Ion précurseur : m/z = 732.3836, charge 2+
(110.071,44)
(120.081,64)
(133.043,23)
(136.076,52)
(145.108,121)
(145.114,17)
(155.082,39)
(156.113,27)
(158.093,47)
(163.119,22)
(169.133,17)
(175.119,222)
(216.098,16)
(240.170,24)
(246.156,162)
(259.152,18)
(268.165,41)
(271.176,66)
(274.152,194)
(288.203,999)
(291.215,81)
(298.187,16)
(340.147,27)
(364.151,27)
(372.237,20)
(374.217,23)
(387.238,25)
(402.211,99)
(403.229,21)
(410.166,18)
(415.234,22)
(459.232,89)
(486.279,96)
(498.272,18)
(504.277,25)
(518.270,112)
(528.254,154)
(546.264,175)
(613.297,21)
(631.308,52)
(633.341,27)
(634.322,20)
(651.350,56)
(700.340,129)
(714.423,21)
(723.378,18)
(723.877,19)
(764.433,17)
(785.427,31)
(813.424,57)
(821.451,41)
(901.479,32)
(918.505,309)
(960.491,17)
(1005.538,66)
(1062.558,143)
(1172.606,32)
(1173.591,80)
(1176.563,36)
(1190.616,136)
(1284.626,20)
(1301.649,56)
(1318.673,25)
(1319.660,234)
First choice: (itraq4)-EQGSPGIFTDLR (confident)
PTMs: an iTRAQ 4-plex tag on the N-terminus
Elemental formula: C61[13C]3H102N17[15N]O21
Intensity explained: 81%
Cleavages seen: 11 of 11
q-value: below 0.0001
Ions assigned: 120.081: imm F, 145.108: whole tag, 155.082: internal-PG, 158.093: y1-NH3, 175.119: y1, 246.156: a1, 268.165: internal-PGI, 271.176: y2-NH3, 274.152: b1, 288.203: y2, 364.151: internal-FTD, 374.217: a2, 402.211: b2, 403.229: y3, 415.234: internal-PGIF, 459.232: b3, 504.277: y4, 518.270: a4, 528.254: b4-H2O, 546.264: b4, 631.308: internal-PGIFTD, 633.341: y5-H2O, 634.322: y5-NH3, 651.350: y5, 700.340: b6, 723.378: precursor-H2O^2, 723.877: precursor-NH3^2, 764.433: y6, 785.427: a7, 813.424: b7, 821.451: y7, 901.479: y8-NH3, 918.505: y8, 960.491: b8, 1005.538: y9, 1062.558: y10, 1172.606: y11-H2O, 1173.591: y11-NH3, 1176.563: b10, 1190.616: y11

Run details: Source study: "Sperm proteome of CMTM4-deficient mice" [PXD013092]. The sample material stems from Mus musculus. Experimental condition: material: sperm; itraq mix: Cmtm4 knockout and wild type. Digested with trypsin. Data acquired on Q Exactive.